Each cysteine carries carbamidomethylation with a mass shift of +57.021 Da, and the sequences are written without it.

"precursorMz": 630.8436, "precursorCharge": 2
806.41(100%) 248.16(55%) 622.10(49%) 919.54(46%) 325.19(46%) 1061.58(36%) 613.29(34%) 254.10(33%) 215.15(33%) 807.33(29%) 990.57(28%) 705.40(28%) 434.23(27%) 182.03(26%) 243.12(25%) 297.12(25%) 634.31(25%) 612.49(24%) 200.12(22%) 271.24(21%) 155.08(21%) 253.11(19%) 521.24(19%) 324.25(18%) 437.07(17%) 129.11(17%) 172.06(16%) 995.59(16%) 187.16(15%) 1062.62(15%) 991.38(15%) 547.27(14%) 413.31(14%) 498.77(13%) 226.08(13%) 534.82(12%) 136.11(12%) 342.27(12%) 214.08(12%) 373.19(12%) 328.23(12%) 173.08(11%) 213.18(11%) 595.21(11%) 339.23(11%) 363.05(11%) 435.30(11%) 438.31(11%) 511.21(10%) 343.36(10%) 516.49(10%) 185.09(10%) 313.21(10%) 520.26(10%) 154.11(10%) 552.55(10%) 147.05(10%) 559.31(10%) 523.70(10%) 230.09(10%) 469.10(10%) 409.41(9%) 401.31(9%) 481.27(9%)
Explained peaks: 147.05 [y(1)+ +K] | 248.16 [y(2)+ +T] | 434.23 [y(4)+ +AD] | 547.27 [y(5)+ +I] | 634.31 [y(6)+ +S] | 705.40 [y(7)+ +A] | 806.41 [y(8)+ +T] | 919.54 [y(9)+ +L] | 990.57 [y(10)+ +A] | 1061.58 [y(11)+ +A] | 200.12 [b(2)+ +QA] | 271.24 [b(3)+ +A] | 342.27 [b(4)+ +A] | 129.11 [y(1)-H2O+] | 182.03 [b(2)-H2O+] | 253.11 [b(3)-H2O+] | 254.10 [b(3)-NH3+] | 324.25 [b(4)-H2O+] | 325.19 [b(4)-NH3+] | 995.59 [b(11)-H2O+] | 172.06 [a(2)+] | 243.12 [a(3)+] | 622.10 [prec-H2O++] | 435.30 [y(4)+ iso1] | 807.33 [y(8)+ iso1] | 991.38 [y(10)+ iso1] | 1062.62 [y(11)+ iso1]
Plausible peptides: {"QAAALTASIADTK": 0.99}
Modifications: none
Molecular formula: C53H93N15O20
Calculated monoisotopic mass: 1259.6721 Da
Precursor mass error: +0.4 ppm
Matched intensity: 60%
Bond coverage: 10 of 12
Organism: Solanum lycopersicum
Neutral mass: 1259.673 Da
Stretches of unproven order: Q1-A2, A10-D11

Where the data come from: Sampled organism(s): Solanum lycopersicum. Plastoglobules were isolated from chloroplasts of mature green tomato fruit and chromoplasts of ripe red fruit. Their proteomes were compared to test whether chromoplast plastoglobules act as a carotenoid biosynthesis platform. Two independent biological replicates were analysed per plastid type. The sample: strain: Micro-Tom; material: fruit plastoglobules. Digestion: trypsin. Spectra were acquired on Orbitrap Exploris 480. Fragment m/z values are accurate only to about 0.5.